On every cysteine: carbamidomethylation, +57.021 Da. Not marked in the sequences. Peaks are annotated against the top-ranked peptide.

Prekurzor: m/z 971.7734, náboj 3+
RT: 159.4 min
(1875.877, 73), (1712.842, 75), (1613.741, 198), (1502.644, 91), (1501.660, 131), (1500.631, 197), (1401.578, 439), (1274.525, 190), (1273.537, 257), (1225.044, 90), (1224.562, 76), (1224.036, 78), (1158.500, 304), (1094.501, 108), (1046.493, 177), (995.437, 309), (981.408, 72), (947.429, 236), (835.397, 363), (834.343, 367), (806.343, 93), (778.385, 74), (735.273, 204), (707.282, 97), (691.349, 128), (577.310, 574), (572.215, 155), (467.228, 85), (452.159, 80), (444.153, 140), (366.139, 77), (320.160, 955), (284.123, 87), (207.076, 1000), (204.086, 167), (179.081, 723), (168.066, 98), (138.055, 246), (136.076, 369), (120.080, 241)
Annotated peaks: 577.310 y5; 691.349 y6 +N; 778.385 y7 +S; 835.397 y8 +G; 995.437 y9 +C; 1158.500 y10 +Y; 1273.537 y11 +D; 1401.578 y12 +Q; 1500.631 y13 +V; 1613.741 y14 +L; 1875.877 y16 +YV; 1224.036 y21++; 207.076 b1 +[+43.0058]-Y; 320.160 b2 +L; 467.228 b3 +F; 179.081 a1; 284.123 int PGE; 444.153 int PGEC; 452.159 int CQY; 572.215 int PGECQ; 735.273 int PGECQY; 120.080 immonium F; 136.076 immonium Y
Sequences that fit:
- [+43.0058]-YLFPGECQYVLVQDYCGSNPGTFR (0.90)
Modifications: carbamylation on the N-terminus
Calculated monoisotopic mass: 2912.2898 Da
Error: +2.9 ppm
Intensity explained: 75%
Cleavages seen: 14 of 23
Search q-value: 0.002
From protein: von Willebrand factor (VWF, P04275)
Taxon: Homo sapiens
Residues whose order the peaks leave open: P4-Q8, Y9-V10, P20-R24

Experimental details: The origin of the sample is Homo sapiens. The study compares the secreted proteome of human bone marrow mesenchymal stromal cells with that of leukocyte- and platelet-rich fibrin, an established growth-factor therapy, in the context of wound healing and regeneration. Conditioned media from three donors per group were analysed by label-free quantitative proteomics, with an additional pooled sample per group. Proteins were proteolysed with trypsin. MS2 spectra: HCD, acquired on LTQ Orbitrap Elite.